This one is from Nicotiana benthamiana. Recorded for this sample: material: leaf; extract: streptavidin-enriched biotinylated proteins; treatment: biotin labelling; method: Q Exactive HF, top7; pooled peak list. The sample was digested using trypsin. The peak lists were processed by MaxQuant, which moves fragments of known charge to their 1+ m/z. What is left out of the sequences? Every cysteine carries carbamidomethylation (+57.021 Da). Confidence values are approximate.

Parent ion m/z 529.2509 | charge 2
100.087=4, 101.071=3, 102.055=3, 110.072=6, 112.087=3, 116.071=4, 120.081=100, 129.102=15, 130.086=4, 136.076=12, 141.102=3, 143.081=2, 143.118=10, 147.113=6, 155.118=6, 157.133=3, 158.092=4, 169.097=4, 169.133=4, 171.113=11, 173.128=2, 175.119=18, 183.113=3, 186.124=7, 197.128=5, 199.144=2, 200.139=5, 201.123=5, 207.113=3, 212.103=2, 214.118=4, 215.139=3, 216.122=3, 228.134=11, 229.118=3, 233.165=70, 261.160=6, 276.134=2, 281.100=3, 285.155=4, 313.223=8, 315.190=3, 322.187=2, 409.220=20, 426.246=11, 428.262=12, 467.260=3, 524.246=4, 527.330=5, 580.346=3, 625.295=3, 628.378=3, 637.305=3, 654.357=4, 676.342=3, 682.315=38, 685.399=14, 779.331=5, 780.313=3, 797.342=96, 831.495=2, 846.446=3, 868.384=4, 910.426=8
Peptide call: FIDGTDSFR (prob. 0.99)
Theoretical neutral mass: 1056.4876 Da
Bonds covered: 8 of 8
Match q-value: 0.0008
Peak assignments: 112.087 is Imm-R-NH3, 120.081 is Imm-F, 158.092 is y1-NH3, 175.119 is y1, 201.123 is int(ID-CO), 229.118 is int(ID), 233.165 is a2, 261.160 is b2, 322.187 is y2, 409.220 is y3, 524.246 is y4, 625.295 is y5, 682.315 is y6, 779.331 is y7-H2O, 780.313 is y7-NH3, 797.342 is y7, 910.426 is y8